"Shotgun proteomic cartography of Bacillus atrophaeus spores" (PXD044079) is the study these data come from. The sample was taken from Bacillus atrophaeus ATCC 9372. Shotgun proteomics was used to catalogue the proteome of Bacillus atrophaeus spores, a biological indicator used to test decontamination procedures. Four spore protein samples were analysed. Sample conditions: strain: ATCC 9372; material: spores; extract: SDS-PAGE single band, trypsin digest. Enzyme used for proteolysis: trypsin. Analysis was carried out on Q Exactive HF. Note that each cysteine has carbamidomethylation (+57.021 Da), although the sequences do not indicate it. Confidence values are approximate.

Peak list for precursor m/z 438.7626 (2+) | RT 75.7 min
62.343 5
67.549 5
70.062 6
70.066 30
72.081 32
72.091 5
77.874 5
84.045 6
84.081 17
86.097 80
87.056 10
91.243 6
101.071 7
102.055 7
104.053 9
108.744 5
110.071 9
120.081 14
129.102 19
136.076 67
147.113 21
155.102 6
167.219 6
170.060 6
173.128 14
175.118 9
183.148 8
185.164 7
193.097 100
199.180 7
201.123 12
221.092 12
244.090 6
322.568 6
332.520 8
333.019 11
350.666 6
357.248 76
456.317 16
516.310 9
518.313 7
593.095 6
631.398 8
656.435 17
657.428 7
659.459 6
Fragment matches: 147.113 y1 +K; 357.248 y3 +PL; 456.317 y4 +V; 656.435 y6 +SL; 221.092 b2 +GY; 129.102 y1-H2O; 193.097 a2; 173.128 int(SL-CO); 201.123 int(SL); 70.066 P immonium; 72.081 V immonium; 84.081 K-NH3 immonium; 86.097 L/I immonium; 136.076 Y immonium
Candidates, best first:
- GYSLVPLK (95%)
Modified residues: none
Elemental formula: C42H69N9O11
Explained intensity: 69%